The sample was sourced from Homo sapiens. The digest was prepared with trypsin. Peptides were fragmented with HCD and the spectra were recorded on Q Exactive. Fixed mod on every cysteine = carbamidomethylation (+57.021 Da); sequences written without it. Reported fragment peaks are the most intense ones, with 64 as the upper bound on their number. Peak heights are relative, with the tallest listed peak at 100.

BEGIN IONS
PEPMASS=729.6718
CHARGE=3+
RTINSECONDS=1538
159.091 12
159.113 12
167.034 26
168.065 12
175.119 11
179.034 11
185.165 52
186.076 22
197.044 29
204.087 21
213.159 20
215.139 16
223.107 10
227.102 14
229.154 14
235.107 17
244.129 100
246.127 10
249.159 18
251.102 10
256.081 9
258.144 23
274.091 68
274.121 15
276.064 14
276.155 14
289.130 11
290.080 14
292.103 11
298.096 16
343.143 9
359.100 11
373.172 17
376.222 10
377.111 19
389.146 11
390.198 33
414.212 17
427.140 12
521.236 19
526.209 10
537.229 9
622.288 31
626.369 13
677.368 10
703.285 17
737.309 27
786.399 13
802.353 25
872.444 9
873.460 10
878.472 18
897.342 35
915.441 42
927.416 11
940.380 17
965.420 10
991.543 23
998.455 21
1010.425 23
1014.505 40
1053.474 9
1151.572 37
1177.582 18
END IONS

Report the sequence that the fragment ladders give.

The precursor at m/z 729.6718, charge 3+, has a neutral mass of 2185.994 Da.

y ions, from the C-terminus, starting at water plus a proton (19.018):
y2 276.155: +257.137 = possibly E + K, or R + T (order not shown)
y3 390.198: +114.043 = N
y4 521.236: +131.038 = M
y5 622.288: +101.052 = T
y6 737.309: +115.021 = D
y7 897.342: +160.033 = C(+57.02)
y8 1010.425: +113.083 = L/I
Subtract the last y ion from the whole peptide (MH+): 1176.58 = unidentified residues

Start at 1.007 (a proton) and follow the b series from the N-terminus:
b2 213.159: +212.152 = possibly L/I + V (order not shown)
b3 376.222: +163.063 = Y
b5 626.369: +250.147 = possibly H + L/I (order not shown)
b6 786.399: +160.030 = C(+57.02)
b7 915.441: +129.042 = E
b8 1014.505: +99.064 = V
b9 1177.582: +163.077 = Y

These steps get as far as [gap 212.152]Y[gap 250.147]CEVYLCDTMN[gap 257.137], leaving the gaps open. Each L may be isoleucine.

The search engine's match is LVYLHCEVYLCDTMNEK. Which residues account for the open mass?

The gap of 212.152 is LV, calculated 212.152.
The gap of 250.147 is LH, calculated 250.143.
The gap of 257.137 is EK, calculated 257.138.
Whole peptide: calculated 2185.985 Da, measured 2185.994.

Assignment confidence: very strong
Fragment assignments:
185.165,a2
213.159,b2
258.144,y2-H2O
276.155,y2
359.100,int. CDT-H2O
373.172,y3-NH3
376.222,b3
377.111,int. CDT
389.146,int. CEV
390.198,y3
414.212,int. YLH
427.140,int. HCE
521.236,y4
526.209,int. HCEV
622.288,y5
626.369,b5
737.309,y6
786.399,b6
897.342,y7
915.441,b7
1010.425,y8
1014.505,b8
1177.582,b9